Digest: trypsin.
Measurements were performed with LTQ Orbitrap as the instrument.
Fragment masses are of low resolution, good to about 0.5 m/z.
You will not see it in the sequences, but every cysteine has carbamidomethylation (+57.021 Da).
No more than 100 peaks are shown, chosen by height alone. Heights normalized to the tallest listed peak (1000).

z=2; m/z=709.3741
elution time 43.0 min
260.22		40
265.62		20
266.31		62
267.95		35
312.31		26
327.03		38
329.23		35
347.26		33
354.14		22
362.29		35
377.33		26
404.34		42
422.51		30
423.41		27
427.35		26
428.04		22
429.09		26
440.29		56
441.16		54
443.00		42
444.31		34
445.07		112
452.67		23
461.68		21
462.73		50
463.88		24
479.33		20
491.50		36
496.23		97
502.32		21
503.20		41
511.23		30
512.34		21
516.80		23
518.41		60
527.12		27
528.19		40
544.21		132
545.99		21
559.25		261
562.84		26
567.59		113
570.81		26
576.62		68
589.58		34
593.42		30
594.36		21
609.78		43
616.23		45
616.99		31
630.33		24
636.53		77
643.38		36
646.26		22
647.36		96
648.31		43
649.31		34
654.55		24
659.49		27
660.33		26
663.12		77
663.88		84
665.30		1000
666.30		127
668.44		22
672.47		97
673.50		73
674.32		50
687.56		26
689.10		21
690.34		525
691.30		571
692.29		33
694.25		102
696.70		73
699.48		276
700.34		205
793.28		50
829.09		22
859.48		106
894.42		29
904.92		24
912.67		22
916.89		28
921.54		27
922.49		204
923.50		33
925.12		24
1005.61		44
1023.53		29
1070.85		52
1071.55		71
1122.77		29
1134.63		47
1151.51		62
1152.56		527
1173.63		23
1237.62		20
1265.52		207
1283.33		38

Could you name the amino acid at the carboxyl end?
The residue is lysine (K).

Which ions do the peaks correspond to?
266.31 y2, 496.23 y4, 859.48 y7, 1071.55 y9, 347.26 b3, 444.31 b4, 559.25 b5, 646.26 b6, 922.49 b8, 1023.53 b9, 1152.56 b10, 1265.52 b11, 479.33 y4-NH3, 329.23 b3-H2O, 427.35 b4-NH3, 1134.63 b10-H2O, 923.50 b8 isotope

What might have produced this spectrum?
SPR[Label:13C(6)]PDSFETEIK[Label:13C(6)]
P(correct): 99%
Alternatives: -

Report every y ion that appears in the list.
y2, y4, y7 and y9.

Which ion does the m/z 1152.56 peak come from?
The peak at m/z 1152.56 is b10: the first 10 residues (SPRPDSFETE), charge 1+.

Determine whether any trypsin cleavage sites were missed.
No missed sites.

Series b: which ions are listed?
b3, b4, b5, b6, b8, b9, b10 and b11.